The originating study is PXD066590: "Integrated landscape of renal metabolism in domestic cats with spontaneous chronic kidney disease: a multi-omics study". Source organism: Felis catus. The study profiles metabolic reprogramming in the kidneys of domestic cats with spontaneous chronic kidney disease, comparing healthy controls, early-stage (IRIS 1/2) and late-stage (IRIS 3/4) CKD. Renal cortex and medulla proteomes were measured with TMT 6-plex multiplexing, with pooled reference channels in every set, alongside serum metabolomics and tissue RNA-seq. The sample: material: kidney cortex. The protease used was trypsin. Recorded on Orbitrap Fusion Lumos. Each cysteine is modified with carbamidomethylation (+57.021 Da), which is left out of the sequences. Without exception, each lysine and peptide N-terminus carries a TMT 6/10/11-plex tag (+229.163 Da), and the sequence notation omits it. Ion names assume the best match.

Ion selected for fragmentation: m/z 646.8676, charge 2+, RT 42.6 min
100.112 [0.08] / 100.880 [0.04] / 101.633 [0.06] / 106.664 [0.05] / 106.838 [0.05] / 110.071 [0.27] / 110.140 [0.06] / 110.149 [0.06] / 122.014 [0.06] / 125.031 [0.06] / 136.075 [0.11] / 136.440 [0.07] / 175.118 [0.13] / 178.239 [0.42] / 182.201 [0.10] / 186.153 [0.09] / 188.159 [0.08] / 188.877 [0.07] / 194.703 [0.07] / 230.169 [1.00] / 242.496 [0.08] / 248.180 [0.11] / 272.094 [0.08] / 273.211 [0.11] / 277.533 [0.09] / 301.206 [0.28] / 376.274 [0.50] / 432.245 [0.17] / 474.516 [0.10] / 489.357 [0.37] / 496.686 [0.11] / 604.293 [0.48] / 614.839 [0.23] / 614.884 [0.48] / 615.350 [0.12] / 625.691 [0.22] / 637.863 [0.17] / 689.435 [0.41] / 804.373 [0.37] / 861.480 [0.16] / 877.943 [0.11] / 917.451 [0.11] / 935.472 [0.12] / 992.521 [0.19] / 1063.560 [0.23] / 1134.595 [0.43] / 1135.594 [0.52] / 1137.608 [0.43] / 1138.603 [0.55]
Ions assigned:
mz,ion
376.27,y1 +K
489.36,y2 +I
689.44,y4 +AE
861.48,y6 +GD
992.52,y7 +M
301.21,b1 +A
432.25,b2 +M
604.29,b4 +GD
804.37,b6 +AE
917.45,b7 +I
273.21,a1
637.86,p-H2O²⁺
230.17,cleaved tag
Peptide: AMGDAEIK (high)
Modifications: only the fixed ones
Molecular formula: C50[13C]8H99N11[15N]2O17S
Theoretical neutral mass: 1291.7212 Da
Share of listed intensity explained: 42%
Cleavages seen: 5 of 7
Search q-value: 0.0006
Protein: Coatomer subunit beta' (COPB2, A0ABI7XSD1)
Location: 329-336
Organism: Felis catus
Order not shown by the fragments: G3-D4, A5-E6